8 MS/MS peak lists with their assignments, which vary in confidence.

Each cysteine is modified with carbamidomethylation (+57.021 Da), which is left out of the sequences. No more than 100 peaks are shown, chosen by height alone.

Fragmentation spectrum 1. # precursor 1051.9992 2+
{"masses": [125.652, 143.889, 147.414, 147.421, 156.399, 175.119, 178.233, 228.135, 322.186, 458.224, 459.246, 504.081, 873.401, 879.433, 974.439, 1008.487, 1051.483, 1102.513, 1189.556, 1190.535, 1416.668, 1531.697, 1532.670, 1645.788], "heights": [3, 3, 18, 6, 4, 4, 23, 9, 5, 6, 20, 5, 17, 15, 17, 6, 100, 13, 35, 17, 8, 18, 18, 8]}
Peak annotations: 175.119 y1, 322.186 y2, 459.246 y3, 873.401 y7, 974.439 y8, 1102.513 y9, 1189.556 y10, 1416.668 y12, 1531.697 y13, 228.135 b2, 458.224 b4
Sequence: LNETIDNLSQTANNDHFR at M+1 (very high)
Chemical formula: C87H136N28O33 | Source protein: Synaptosomal-associated protein 29 (LOC113503064, A0A7E5WKM0) | Residues: 163-180

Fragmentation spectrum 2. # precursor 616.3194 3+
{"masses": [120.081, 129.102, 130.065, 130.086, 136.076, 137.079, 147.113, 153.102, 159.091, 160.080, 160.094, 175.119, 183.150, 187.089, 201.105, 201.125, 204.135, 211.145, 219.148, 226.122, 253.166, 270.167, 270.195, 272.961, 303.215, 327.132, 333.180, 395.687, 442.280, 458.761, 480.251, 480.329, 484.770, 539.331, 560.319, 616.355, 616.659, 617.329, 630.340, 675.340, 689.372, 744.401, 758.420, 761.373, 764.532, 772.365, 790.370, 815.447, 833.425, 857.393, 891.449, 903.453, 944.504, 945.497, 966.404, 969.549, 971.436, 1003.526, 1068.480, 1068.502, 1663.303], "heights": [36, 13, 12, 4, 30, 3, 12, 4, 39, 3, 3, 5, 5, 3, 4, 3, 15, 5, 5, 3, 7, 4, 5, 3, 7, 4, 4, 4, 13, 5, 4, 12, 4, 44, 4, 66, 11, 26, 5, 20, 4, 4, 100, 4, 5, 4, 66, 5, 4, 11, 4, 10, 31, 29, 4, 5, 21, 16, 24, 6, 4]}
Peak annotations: 147.113 y1, 560.319 y5, 675.340 y6, 790.370 y7, 395.687 y7 2+, 903.453 y8, 270.195 b2, 480.329 b4, 758.420 b6, 944.504 b7, 129.102 y1-H2O, 130.086 y1-NH3, 772.365 y7-H2O, 253.166 b2-NH3, 175.119 b3-H2O 2+, 183.150 int(PI-CO), 211.145 int(PI), 136.076 immonium Y, 159.091 immonium W, 137.079 immonium Y isotope, 160.094 immonium W isotope
Sequence: LRPIYDWLDN[+0.9840]GNNKK (high)
Chemical formula: C83H127N23O25 | Source protein: N-terminal acetyltransferase B complex subunit MDM20 homolog (LOC113502879, A0A7E5WIA1) | Residues: 18-32

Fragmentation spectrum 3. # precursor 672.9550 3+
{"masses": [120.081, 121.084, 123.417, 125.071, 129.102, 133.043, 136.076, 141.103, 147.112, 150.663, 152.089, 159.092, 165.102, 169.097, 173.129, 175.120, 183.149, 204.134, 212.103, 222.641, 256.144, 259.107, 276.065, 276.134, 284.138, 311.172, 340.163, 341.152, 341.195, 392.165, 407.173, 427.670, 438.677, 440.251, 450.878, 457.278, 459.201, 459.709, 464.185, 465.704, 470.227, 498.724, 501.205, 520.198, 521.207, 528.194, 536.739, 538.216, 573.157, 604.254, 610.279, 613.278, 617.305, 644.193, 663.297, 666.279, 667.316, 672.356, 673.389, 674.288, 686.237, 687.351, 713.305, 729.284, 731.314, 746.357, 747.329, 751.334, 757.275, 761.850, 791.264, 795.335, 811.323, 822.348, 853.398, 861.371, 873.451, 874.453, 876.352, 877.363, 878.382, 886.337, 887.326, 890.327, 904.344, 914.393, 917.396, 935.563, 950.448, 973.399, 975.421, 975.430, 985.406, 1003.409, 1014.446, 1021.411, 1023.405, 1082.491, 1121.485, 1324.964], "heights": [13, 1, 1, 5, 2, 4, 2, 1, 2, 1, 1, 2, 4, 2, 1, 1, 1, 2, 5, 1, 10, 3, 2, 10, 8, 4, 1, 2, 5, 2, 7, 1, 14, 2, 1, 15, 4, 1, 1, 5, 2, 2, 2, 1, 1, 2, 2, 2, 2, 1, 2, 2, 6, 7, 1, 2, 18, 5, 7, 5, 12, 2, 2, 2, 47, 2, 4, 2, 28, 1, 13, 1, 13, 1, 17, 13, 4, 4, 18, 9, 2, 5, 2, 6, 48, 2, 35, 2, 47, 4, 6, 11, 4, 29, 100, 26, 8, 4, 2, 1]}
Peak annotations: 147.112 y1, 457.278 y4, 617.305 y5, 746.357 y6, 861.371 y7, 1021.411 y8, 276.134 b2, 407.173 b3, 538.216 b4, 666.279 b5, 129.102 y1-H2O, 440.251 y4-NH3, 1003.409 y8-H2O, 259.107 b2-NH3, 520.198 b4-H2O, 120.081 immonium F, 133.043 immonium C(cam), 121.084 immonium F isotope
Sequence: FQMMQQTVCDECPNVK at M+2 (very high)
Chemical formula: C82H131N23O28S4

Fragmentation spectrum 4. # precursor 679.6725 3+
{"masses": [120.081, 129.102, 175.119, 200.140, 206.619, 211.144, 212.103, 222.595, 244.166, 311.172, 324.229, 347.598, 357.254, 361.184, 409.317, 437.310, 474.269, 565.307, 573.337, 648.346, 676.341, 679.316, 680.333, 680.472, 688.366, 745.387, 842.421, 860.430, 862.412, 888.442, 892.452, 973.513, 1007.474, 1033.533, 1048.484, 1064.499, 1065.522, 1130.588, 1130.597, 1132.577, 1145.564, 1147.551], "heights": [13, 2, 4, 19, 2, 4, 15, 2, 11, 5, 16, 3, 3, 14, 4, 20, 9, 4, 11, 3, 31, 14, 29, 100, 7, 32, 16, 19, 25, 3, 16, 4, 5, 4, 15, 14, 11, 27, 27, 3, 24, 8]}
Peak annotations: 175.119 y1, 361.184 y3, 474.269 y4, 573.337 y5, 688.366 y6, 745.387 y7, 892.452 y8, 1007.474 y9, 1064.499 y10, 676.341 b6, 860.430 b8, 973.513 b9, 1145.564 b11, 842.421 b8-H2O, 648.346 a6, 120.081 immonium F
Sequence: YTRP[+15.9949]AAPSLGDFGDVLGER (moderate)

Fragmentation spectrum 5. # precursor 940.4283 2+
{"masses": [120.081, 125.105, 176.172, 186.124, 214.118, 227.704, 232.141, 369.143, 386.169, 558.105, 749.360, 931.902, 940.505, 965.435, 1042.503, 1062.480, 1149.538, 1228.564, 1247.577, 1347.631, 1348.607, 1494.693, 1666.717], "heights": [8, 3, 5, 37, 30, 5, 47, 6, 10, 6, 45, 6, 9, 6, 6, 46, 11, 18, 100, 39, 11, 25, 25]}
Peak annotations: 232.141 y2, 749.360 y7, 965.435 y9, 1062.480 y10, 1149.538 y11, 1347.631 y13, 1494.693 y14, 1666.717 y16, 214.118 b2, 386.169 b4, 1228.564 y12-H2O, 369.143 b4-NH3, 186.124 a2, 931.902 precursor-NH3 2+, 120.081 immonium F
Sequence: NVGDFTPSPTDSAIMN[+0.9840]GR (high)
Chemical formula: C78H122N22O30S

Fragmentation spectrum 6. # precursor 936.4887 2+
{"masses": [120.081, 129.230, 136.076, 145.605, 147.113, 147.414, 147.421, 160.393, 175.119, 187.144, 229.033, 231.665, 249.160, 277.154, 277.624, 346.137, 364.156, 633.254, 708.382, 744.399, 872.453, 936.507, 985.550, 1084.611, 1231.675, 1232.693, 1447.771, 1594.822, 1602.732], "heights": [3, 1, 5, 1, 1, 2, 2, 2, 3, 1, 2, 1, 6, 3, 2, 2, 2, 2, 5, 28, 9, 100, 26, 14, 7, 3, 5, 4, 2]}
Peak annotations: 175.119 y1, 744.399 y7, 872.453 y8, 985.550 y9, 1084.611 y10, 1231.675 y11, 1447.771 y13, 1594.822 y14, 277.154 b2, 249.160 a2, 120.081 immonium F, 136.076 immonium Y
Sequence: LYFDTFVLQPASEGKR at M+1 (very high)
Chemical formula: C87H131N21O25

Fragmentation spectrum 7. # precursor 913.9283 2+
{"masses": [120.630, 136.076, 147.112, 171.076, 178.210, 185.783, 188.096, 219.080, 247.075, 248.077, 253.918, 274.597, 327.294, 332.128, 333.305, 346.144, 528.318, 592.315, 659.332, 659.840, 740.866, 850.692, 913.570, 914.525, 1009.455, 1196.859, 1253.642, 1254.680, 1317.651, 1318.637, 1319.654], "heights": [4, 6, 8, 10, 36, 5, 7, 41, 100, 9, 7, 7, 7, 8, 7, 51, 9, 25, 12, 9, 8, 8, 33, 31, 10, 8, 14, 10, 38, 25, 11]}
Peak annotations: 147.112 y1, 592.315 y5, 1317.651 y12, 659.332 y12 2+, 740.866 y13 2+, 247.075 b2, 346.144 b3, 528.318 y5-CH4SO, 219.080 a2, 136.076 immonium Y, 248.077 b2 isotope
Sequence: DMVYPTDNNAIAM[+15.9949]VQK at M+1 (high)
Chemical formula: C77H124N20O27S2 | Source protein: Structural maintenance of chromosomes protein (LOC113505843, A0A7E5WUG4) | Residues: 598-613

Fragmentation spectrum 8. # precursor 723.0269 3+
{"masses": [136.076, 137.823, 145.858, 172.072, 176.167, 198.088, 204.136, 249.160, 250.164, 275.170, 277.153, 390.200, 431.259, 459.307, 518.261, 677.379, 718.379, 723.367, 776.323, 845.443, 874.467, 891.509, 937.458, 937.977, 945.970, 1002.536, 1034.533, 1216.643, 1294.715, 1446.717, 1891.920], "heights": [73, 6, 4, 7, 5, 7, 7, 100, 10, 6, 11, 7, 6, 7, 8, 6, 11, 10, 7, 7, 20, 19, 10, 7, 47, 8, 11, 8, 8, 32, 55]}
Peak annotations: 204.136 y2, 275.170 y3, 390.200 y4, 518.261 y5, 718.379 y7, 874.467 y9, 1002.536 y10, 1216.643 y12, 945.970 y18 2+, 277.153 b2, 937.458 y18-NH3 2+, 249.160 a2, 136.076 immonium Y, 250.164 a2 isotope
Sequence: YISN[+0.9840]SFTHTIQGVTVQDAGK (high); YISNSFTHTIQ[+0.9840]GVTVQDAGK (very low)
Chemical formula: C95H147N25O33

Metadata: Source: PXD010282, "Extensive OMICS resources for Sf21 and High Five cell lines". The study's record names Spodoptera frugiperda and Trichoplusia ni. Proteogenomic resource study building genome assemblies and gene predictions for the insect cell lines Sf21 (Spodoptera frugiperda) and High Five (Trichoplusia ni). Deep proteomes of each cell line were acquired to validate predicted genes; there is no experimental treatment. Peptides were generated by digestion with trypsin. Peaks come from MaxQuant's processed lists, in which most multiply charged fragments are given as 1+.